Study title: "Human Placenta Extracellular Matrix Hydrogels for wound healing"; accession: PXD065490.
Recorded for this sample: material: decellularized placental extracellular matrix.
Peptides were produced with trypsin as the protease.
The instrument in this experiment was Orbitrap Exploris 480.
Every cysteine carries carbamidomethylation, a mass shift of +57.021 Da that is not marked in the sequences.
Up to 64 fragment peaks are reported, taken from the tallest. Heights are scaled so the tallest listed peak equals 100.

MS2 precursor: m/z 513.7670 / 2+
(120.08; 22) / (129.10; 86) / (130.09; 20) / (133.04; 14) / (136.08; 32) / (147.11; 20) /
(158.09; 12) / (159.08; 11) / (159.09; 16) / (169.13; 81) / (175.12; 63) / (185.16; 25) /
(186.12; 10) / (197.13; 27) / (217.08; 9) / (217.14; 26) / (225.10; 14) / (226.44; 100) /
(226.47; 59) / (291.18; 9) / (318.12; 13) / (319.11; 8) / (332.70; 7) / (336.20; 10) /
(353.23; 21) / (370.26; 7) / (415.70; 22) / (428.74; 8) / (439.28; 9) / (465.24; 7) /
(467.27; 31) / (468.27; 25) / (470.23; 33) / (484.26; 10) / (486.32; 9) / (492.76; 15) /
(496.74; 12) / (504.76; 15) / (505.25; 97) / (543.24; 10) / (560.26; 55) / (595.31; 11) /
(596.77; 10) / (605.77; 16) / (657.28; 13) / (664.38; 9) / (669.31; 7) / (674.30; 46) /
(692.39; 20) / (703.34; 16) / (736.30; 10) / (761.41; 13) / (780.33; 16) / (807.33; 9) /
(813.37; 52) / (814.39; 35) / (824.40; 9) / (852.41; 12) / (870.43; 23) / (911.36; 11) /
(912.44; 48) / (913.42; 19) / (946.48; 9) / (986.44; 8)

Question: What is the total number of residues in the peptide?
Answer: 8 residues long.

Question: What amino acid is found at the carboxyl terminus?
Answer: R, that is, arginine.

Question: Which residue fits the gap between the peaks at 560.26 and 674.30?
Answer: The gap is 114.04, which matches asparagine (N), residue mass 114.04.

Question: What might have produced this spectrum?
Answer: PVRNPQCR, near certain, 99%

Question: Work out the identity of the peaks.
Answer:
* 175.12 = y1
* 560.26 = y4
* 674.30 = y5
* 415.70 = y6^2
* 465.24 = y7^2
* 197.13 = b2
* 353.23 = b3
* 467.27 = b4
* 692.39 = b6
* 852.41 = b7
* 158.09 = y1-17
* 318.12 = y2-17
* 543.24 = y4-17
* 657.28 = y5-17
* 813.37 = y6-17
* 912.44 = y7-17
* 336.20 = b3-17
* 169.13 = a2
* 439.28 = a4
* 504.76 = prec-18^2
* 505.25 = prec-17^2
* 133.04 = immonium C(cam)

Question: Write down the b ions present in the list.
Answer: b2, b3, b4, b6 and b7.

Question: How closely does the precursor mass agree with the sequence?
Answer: m/z (calc) = 513.7667; error = +0.5 ppm.

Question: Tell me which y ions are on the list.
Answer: y1, y4, y5, y6 and y7.